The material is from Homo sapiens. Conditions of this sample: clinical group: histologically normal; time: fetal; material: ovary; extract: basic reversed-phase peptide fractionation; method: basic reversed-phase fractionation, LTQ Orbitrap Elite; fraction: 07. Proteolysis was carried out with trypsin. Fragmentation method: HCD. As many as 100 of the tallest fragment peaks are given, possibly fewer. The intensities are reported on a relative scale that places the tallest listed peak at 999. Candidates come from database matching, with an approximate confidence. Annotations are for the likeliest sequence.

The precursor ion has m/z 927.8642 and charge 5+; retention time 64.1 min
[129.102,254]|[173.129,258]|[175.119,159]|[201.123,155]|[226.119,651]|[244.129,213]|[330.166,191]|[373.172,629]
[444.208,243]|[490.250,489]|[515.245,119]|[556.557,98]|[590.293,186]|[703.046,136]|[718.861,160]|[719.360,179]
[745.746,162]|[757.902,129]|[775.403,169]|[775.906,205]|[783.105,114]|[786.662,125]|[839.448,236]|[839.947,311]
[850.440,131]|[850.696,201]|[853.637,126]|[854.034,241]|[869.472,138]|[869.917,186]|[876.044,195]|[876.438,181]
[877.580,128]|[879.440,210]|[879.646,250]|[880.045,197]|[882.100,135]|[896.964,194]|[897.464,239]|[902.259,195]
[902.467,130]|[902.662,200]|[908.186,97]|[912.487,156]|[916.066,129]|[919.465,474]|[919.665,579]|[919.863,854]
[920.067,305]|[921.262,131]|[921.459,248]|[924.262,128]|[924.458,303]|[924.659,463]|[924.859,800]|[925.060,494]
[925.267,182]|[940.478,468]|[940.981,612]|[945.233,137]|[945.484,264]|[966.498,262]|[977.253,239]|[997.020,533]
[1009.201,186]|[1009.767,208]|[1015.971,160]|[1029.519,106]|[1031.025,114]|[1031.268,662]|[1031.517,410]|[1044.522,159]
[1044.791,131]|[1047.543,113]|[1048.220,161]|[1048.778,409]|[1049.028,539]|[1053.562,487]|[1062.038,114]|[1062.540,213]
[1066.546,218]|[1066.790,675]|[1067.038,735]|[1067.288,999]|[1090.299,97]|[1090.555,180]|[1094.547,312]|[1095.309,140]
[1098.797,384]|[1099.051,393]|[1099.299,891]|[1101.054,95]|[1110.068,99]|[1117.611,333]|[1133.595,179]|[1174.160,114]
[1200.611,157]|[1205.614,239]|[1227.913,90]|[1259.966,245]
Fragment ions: y1 = 175.12, y8^2+ = 490.25, y10^2+ = 590.29, y12^2+ = 718.86, y13^2+ = 775.40, y14^2+ = 839.45, y15^2+ = 896.96, y16^2+ = 940.48, y17^2+ = 997.02, y18^2+ = 1053.56, y19^2+ = 1117.61, y20^2+ = 1174.16, y20^3+ = 783.11, y24^3+ = 966.50, y25^3+ = 1009.20, y26^3+ = 1047.54, y27^3+ = 1090.56, b2 = 244.13, b3 = 373.17, b4 = 444.21, b5 = 515.25, b15^2+ = 869.92, b17^2+ = 1015.97, b23^3+ = 919.47, b2-H2O = 226.12, p-H2O^5+ = 924.26, p-NH3^5+ = 924.46, y12^2+ iso1 = 719.36, y13^2+ iso1 = 775.91, y14^2+ iso1 = 839.95, y15^2+ iso1 = 897.46, p-NH3^5+ iso1 = 924.66, p-NH3^5+ iso2 = 924.86, p-NH3^5+ iso3 = 925.06, y16^2+ iso1 = 940.98
Peptide call: (+43.01)-SLEAASEKYSEKEDKYEEEIKLLSDKLKEAETRAEFAER
Match confidence: 0.99
Other candidates: n/a
Mods: carbamylation on the N-terminus
Elemental formula: C200H320N52O74
Monoisotopic mass: 4634.2875 Da
Precursor mass error: -0.6 ppm
Intensity explained: 39%
Backbone bonds with an ion: 21 of 38
From protein: Tropomyosin alpha-4 chain (TPM4, P67936)
Neutral mass: 4634.285 Da
Stretches of unproven order: S1-L2, S6-K12, Y16-E17, K28-E29, A30-E31, T32-E38